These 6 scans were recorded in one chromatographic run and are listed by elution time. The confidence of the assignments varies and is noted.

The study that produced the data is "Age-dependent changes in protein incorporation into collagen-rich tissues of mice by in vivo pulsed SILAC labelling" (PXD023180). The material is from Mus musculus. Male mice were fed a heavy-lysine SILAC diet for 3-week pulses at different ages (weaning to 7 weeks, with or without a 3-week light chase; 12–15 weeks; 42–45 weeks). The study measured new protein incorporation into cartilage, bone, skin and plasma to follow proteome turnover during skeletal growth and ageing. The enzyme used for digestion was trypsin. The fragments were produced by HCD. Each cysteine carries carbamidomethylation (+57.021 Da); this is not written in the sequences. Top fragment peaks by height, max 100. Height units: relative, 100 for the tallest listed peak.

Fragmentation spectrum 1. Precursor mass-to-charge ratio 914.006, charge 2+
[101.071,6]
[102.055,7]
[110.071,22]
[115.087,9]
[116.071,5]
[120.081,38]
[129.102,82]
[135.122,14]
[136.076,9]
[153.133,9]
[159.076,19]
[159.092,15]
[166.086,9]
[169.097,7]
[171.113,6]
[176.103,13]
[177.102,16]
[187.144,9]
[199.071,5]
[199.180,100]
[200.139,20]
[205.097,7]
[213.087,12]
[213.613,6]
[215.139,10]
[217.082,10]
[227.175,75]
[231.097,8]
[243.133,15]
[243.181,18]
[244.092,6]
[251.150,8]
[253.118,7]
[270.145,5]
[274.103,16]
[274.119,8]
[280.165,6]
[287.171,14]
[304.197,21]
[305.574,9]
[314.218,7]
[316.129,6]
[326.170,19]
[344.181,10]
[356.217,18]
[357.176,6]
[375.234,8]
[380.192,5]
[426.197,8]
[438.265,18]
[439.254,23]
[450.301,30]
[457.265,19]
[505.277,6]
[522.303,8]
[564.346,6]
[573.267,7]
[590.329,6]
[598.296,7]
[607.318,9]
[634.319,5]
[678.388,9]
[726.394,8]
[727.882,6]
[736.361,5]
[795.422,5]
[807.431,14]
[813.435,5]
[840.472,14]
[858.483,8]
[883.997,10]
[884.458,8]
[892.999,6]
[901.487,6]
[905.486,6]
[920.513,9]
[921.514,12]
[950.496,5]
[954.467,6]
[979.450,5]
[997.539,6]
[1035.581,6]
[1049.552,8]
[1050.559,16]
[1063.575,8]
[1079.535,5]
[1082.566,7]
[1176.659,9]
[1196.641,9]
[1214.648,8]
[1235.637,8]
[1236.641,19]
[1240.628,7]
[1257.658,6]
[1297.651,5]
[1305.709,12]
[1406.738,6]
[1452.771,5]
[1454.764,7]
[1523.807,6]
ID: LLETIDQLHLEFAKR[Deamidated] 90%
Chemical formula: C83H135N21O25
Calculated monoisotopic mass: 1825.9938 Da
Cleavages seen: 12 of 14
Assigned peaks: a2 = 199.180; b2 = 227.175; imm F = 120.081; b4-H2O = 439.254; imm H = 110.071; y2 = 304.197; internal AK = 200.139; b4 = 457.265; y1-NH3 = 159.076; internal LET-H2O = 326.170; b3 = 356.217; internal LE = 243.133; y2-NH3 = 287.171; y1 = 176.103; internal ET-H2O = 213.087; b11 = 1305.709; internal LET = 344.181; internal TI = 215.139; internal TI-CO = 187.144; b10 = 1176.659; y3 = 375.234; y7-NH3 = 884.458; b9 = 1063.575; y4 = 522.303; internal LH = 251.150; internal ET = 231.097; imm E = 102.055; y12-NH3 = 1454.764; y10-NH3 = 1240.628; y7 = 901.487; y8-NH3 = 997.539; internal DQ = 244.092; precursor-NH3 2+ = 905.486; internal IDQ = 357.176; imm Q = 101.071; y4-NH3 = 505.277; y12-NH3 2+ = 727.882; a9 = 1035.581; b13 = 1523.807; y10 = 1257.658; internal HLE = 380.192; b12 = 1452.771; b7 = 813.435; b7-H2O = 795.422; y5-NH3 = 634.319

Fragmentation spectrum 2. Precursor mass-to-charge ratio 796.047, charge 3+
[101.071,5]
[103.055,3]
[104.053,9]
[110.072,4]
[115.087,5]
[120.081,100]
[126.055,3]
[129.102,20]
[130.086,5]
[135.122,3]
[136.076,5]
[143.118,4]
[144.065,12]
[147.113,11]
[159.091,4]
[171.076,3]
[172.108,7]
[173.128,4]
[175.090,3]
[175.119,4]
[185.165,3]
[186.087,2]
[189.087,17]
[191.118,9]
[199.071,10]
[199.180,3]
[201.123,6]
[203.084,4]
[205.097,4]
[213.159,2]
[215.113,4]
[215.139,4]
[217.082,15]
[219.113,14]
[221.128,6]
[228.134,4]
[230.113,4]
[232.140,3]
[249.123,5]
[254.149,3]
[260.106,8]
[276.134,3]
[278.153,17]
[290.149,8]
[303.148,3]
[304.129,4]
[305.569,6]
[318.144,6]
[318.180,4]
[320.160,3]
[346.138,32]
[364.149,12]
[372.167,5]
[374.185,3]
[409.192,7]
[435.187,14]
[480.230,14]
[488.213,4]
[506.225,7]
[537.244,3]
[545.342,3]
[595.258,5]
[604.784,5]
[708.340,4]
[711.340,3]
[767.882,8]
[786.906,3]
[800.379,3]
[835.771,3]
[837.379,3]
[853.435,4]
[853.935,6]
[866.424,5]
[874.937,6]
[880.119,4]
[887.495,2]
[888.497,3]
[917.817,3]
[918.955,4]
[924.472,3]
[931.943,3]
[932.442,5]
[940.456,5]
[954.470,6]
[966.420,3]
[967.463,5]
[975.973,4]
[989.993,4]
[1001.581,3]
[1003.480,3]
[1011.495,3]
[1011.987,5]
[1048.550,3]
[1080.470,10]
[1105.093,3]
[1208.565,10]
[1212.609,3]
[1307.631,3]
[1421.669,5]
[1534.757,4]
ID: DTFAAMGRLN[Deamidated]VKNEELDAMMK at M+1 90%
Chemical formula: C100H165N27O34S3
Calculated monoisotopic mass: 2384.1174 Da
Cleavages seen: 16 of 20
Assigned peaks: imm F = 120.081; b3-H2O = 346.138; y1-H2O = 129.102; a2 = 189.087; y2 = 278.153; b2 = 217.082; y4 = 480.230; b4 = 435.187; internal FA = 219.113; b3 = 364.149; y1 = 147.113; b2-H2O = 199.071; y9 = 1080.470; y10 = 1208.565; imm M = 104.053; internal FA-CO = 191.118; internal AMG = 260.106; internal FAA = 290.149; b5 = 506.225; y3 = 409.192; y15 2+ = 874.937; internal TF-CO = 221.128; y15-NH3 2+ = 866.424; y5 = 595.258; y16-NH3 2+ M+1 = 932.442; y1-NH3 = 130.086; y17-NH3 2+ = 967.463; y18 2+ M+1 = 1011.987; y10 2+ = 604.784; y16 2+ = 940.456; internal TF = 249.123; y17 2+ = 975.973; b5-H2O = 488.213; y6 = 708.340; internal AM = 203.084; y7 = 837.379; y16-NH3 2+ = 931.943; internal AM-CO = 175.090; y11 = 1307.631; y8 = 966.420; y18 2+ = 1011.495; internal TFA = 320.160

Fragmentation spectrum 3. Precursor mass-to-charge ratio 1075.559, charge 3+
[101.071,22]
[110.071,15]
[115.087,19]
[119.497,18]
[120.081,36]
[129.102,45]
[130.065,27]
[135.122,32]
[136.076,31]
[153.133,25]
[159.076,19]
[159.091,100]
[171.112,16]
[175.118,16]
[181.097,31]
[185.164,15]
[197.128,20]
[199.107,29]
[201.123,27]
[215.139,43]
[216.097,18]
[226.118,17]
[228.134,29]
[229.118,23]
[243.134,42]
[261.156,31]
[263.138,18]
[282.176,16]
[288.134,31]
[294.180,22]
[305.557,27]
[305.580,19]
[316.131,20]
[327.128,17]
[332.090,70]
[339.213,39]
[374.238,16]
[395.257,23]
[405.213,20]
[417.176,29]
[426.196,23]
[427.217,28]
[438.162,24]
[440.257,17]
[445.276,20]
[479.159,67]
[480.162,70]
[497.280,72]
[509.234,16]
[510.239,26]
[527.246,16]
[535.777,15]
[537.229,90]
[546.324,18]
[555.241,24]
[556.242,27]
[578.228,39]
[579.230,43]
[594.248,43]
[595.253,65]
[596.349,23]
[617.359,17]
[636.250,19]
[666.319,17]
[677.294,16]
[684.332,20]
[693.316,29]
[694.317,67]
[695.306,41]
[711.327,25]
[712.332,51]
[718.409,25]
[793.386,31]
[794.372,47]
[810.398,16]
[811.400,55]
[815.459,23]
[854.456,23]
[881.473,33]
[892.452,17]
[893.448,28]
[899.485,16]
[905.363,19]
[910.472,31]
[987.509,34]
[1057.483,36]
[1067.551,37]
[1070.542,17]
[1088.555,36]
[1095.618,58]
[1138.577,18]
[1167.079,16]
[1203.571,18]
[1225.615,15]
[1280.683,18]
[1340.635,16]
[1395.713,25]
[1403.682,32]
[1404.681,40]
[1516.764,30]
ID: IEGTRGEAALKIDSIISQDSAWYTATAINK at M+2 80%; or IEGTRGEAALKIDSIISQ[Deamidated]DSAWYTATAINK at M+1 5%
The extra dalton could be deamidation or an isotope peak.
Assigned peaks under the best match: imm W = 159.091; y1-H2O = 129.102; a2 = 215.139; b2 = 243.134; y9 = 1067.551; y8 = 881.473; imm Y = 136.076; y2 = 261.156; y7 = 718.409; imm Q = 101.071; y4 = 445.276; y10 = 1138.577; y5 = 546.324; y6 = 617.359; y3 = 374.238; y12 = 1340.635; y11 = 1225.615

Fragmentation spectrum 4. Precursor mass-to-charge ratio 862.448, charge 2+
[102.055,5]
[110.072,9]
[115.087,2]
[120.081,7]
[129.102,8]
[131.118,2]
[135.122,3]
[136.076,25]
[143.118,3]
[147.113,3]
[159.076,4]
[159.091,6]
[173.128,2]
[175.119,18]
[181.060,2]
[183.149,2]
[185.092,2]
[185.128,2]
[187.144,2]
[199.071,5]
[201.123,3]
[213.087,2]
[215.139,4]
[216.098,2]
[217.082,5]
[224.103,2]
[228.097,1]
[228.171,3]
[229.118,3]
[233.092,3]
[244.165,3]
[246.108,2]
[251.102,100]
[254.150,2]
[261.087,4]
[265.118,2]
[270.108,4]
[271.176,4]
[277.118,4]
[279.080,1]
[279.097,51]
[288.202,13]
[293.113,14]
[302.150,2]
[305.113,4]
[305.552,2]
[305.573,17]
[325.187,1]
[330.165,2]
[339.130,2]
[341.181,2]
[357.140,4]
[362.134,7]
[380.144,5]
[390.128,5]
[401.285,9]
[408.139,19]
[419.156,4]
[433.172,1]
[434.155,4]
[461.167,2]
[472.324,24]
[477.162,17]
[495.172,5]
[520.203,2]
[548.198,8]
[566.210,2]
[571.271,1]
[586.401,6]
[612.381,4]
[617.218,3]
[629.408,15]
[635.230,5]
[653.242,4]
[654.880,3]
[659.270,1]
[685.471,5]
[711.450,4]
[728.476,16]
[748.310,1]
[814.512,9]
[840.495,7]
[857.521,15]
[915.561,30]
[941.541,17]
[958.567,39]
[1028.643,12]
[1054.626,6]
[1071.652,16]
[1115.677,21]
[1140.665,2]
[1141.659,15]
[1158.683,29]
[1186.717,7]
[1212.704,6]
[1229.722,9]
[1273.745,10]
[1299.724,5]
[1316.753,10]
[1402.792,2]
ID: DYESASLTEVR[Deamidated]ALLR 90%
Chemical formula: C74H122N20O27
Calculated monoisotopic mass: 1722.8788 Da
Cleavages seen: 13 of 14
Assigned peaks: a2 = 251.102; b2 = 279.097; y8 = 958.567; y10 = 1158.683; imm Y = 136.076; y4 = 472.324; b3 = 408.139; y1 = 175.119; y8-NH3 = 941.541; b4-H2O = 477.162; y6 = 728.476; y9 = 1071.652; y7 = 857.521; y10-NH3 = 1141.659; y5 = 629.408; internal YE = 293.113; y2 = 288.202; y12 = 1316.753; y3 = 401.285; y11 = 1229.722; b5-H2O = 548.198; y7-NH3 = 840.495; y9-NH3 = 1054.626; y11-NH3 = 1212.704; b3-H2O = 390.128; internal ES = 217.082; y12-NH3 = 1299.724; b6-H2O = 635.230; internal ES-H2O = 199.071; imm E = 102.055; a3 = 380.144; b4 = 495.172; y2-NH3 = 271.176; b2-H2O = 261.087; b6 = 653.242; internal SA = 159.076; y5-NH3 = 612.381; y6-NH3 = 711.450; internal LT = 215.139; internal EV = 229.118; internal SL = 201.123; internal TEV = 330.165; internal SAS = 246.108; y10-H2O = 1140.665; internal YE-CO = 265.118; b5 = 566.210; internal LT-CO = 187.144; internal SL-CO = 173.128; internal AL = 185.128; internal SAS-H2O = 228.097; b7-H2O = 748.310

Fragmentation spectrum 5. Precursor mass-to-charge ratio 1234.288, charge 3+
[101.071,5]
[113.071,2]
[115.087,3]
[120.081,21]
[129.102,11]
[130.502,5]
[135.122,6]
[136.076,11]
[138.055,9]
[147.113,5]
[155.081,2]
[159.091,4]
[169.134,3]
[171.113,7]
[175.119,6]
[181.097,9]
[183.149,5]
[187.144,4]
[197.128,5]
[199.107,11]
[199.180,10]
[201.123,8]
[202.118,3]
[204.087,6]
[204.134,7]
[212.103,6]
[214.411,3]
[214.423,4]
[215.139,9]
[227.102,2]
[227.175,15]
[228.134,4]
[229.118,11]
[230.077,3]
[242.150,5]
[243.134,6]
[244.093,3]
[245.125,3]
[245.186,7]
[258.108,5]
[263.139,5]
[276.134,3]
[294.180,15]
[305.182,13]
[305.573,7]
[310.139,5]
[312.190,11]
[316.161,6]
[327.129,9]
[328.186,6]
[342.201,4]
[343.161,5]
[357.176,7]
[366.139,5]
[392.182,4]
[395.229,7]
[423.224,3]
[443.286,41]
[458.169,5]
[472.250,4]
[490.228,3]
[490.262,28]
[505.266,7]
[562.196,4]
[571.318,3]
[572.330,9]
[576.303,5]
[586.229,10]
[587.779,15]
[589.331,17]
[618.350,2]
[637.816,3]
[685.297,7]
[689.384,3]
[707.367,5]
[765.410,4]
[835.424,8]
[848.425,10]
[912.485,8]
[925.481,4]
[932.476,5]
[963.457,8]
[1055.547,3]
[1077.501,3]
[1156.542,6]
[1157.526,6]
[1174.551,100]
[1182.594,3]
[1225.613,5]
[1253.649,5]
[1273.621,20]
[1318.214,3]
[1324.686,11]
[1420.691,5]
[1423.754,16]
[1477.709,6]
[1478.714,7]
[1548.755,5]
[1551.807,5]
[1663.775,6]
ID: LLYDLADQLHAAVGASRAAVDAGFVPNDMQVGQTGK at M+2 99%
Chemical formula: C161H256N46O52S
Calculated monoisotopic mass: 3697.8522 Da
Cleavages seen: 23 of 35
Assigned peaks: y11 = 1174.551; y5 = 490.262; imm F = 120.081; y12 = 1273.621; y6 = 589.331; b13 = 1423.754; y11 2+ = 587.779; b2 = 227.175; y3 = 305.182; y1-H2O = 129.102; imm Y = 136.076; internal DL = 229.118; b12 = 1324.686; a2 = 199.180; internal PNDMQ = 586.229; y8 = 848.425; internal PND = 327.129; internal DL-CO = 201.123; y9 = 963.457; y14 M+1 = 1478.714; y2 = 204.134; internal AV = 171.113; internal PNDMQV = 685.297; b4 = 505.266; internal DQL = 357.176; y14 = 1477.709; y11-NH3 = 1157.526; y16 = 1663.775; internal PN = 212.103; y11-H2O = 1156.542; internal VP = 197.128; b11 = 1253.649; b15 = 1551.807; imm Q = 101.071; internal VDAG = 343.161; y1 = 147.113; b8 = 932.476; y13 = 1420.691; internal QL = 242.150; internal PNDM = 458.169; y15 = 1548.755; internal LYD = 392.182; internal QV = 228.134; y5-H2O = 472.250; internal DQ = 244.093; b6 = 689.384; y10 = 1077.501; y6-H2O = 571.318; internal AGF = 276.134; internal VP-CO = 169.134; internal ND = 230.077; b5 = 618.350

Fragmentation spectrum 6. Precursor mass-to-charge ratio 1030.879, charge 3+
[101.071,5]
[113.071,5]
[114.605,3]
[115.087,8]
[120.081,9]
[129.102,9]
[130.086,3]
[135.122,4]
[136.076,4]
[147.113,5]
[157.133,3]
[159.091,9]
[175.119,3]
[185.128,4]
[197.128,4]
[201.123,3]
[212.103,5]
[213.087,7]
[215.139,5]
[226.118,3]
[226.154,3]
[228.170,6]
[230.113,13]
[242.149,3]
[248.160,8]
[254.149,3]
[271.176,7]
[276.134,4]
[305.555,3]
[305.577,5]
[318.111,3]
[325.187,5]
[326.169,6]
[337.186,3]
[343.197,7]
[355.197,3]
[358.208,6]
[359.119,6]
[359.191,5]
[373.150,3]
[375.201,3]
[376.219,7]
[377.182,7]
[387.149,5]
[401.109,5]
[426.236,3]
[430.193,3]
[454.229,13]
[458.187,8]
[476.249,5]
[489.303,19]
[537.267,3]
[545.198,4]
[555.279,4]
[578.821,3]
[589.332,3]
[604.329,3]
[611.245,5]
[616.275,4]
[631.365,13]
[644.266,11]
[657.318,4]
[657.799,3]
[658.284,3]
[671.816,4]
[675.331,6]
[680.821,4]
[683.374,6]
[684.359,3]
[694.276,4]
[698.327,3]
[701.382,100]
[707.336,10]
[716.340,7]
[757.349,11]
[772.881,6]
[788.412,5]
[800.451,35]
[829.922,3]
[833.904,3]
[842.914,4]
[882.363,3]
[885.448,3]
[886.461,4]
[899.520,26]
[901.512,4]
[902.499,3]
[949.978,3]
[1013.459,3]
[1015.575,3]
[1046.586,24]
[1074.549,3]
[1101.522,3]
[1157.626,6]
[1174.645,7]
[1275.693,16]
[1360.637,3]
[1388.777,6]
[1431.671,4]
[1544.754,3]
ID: VGDDAWIKDTTGTALRITQFVVPDLQTK at M+2 90%
Chemical formula: C138H222N36O44
Calculated monoisotopic mass: 3087.6241 Da
Cleavages seen: 21 of 27
Assigned peaks: y6 = 701.382; y7 = 800.451; y8 = 899.520; y9 = 1046.586; y4 = 489.303; y11 = 1275.693; internal TQ = 230.113; internal PDLQ = 454.229; b7 = 757.349; b6 = 644.266; b14-H2O 2+ = 707.336; a2 = 129.102; imm F = 120.081; imm W = 159.091; y2 = 248.160; b5 = 458.187; y3 = 376.219; y10 = 1174.645; internal PD = 213.087; internal ITQ = 343.197; b14 2+ = 716.340; internal TQF = 377.182; y12 = 1388.777; internal GDDA = 359.119; y6-H2O = 683.374; internal PDL = 326.169; y10-NH3 = 1157.626; b15 2+ = 772.881; y3-H2O = 358.208; internal TQFV = 476.249; internal IT = 215.139; b4 = 387.149; imm Q = 101.071; internal TQ-H2O = 212.103; internal ITQ-H2O = 325.187; y3-NH3 = 359.191; y1 = 147.113; a6 = 616.275; internal PDLQT = 555.279; internal AL = 185.128; b14 = 1431.671; b13-H2O 2+ = 671.816; internal VP = 197.128; b13 2+ = 680.821; internal QF = 276.134; b13 = 1360.637; internal AL-CO = 157.133; y10-H2O 2+ = 578.821; b15 = 1544.754; internal DAW = 373.150; b8 = 885.448; a5 = 430.193; y5 = 604.329; internal QFV = 375.201; b10 = 1101.522; y1-NH3 = 130.086; internal LQ = 242.149; y6-NH3 = 684.359